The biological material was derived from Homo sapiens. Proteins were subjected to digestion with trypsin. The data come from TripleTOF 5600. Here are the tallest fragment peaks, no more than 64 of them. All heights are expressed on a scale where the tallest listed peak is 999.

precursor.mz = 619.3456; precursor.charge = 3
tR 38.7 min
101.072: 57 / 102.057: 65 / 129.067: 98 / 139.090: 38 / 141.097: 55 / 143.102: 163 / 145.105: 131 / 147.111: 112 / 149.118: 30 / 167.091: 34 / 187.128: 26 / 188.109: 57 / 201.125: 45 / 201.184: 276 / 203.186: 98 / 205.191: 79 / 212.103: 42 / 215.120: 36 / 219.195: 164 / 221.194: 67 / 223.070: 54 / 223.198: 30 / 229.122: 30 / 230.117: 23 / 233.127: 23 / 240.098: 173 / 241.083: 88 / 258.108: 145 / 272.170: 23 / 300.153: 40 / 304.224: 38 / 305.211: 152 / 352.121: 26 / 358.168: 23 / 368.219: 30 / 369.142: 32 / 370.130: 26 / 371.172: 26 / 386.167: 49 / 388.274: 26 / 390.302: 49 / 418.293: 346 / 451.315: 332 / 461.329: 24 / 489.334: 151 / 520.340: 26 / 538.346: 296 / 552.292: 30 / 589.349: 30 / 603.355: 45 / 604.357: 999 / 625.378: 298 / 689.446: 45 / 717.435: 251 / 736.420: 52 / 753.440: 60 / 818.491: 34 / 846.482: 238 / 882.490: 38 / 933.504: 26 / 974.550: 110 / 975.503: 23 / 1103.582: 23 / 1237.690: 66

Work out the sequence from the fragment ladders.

With a charge of 3+, the precursor at m/z 619.3456 amounts to 1855.015 Da as a neutral molecule.

y ladder, starting at 19.018 for water plus a proton, read from the C-terminus:
y1 451.315: +432.297 = K(+304.21)
y2 538.346: +87.031 = S
y3 625.378: +87.032 = S
y4 753.440: +128.062 = Q
From the last y ion up to MH+: 1102.58 = residues not identified by this step

Reading from the N-terminal end, the b series starts at a proton (1.007):
b1 418.293: +417.286 = L/I with the terminal +304.21
b2 489.334: +71.041 = A
b3 604.357: +115.023 = D
b4 717.435: +113.078 = L/I
b5 846.482: +129.047 = E
b7 1103.582: +257.100 = a gap consistent with A + W, or E + Q

The steps fix (+304.21)-LADLE[257.100 Da]QSSK(+304.21), where a mass stands for residues that they leave open. Any L could be I.

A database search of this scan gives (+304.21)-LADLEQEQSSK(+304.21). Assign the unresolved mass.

257.100: QE, 257.101 by calculation
The peptide's calculated mass is 1855.015 Da.

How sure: high, 99%
Fragment assignments: {"101.072": "imm(Q)", "240.098": "internal EQ-H2O", "258.108": "internal EQ", "300.153": "internal ADL", "305.211": "whole tag", "368.219": "y4-H2O²⁺", "386.167": "internal QEQ", "390.302": "a1", "418.293": "b1", "451.315": "y1", "489.334": "b2", "520.340": "y2-H2O", "538.346": "y2", "604.357": "b3", "625.378": "y3", "689.446": "a4", "717.435": "b4", "753.440": "y4", "818.491": "a5", "846.482": "b5", "1103.582": "b7"}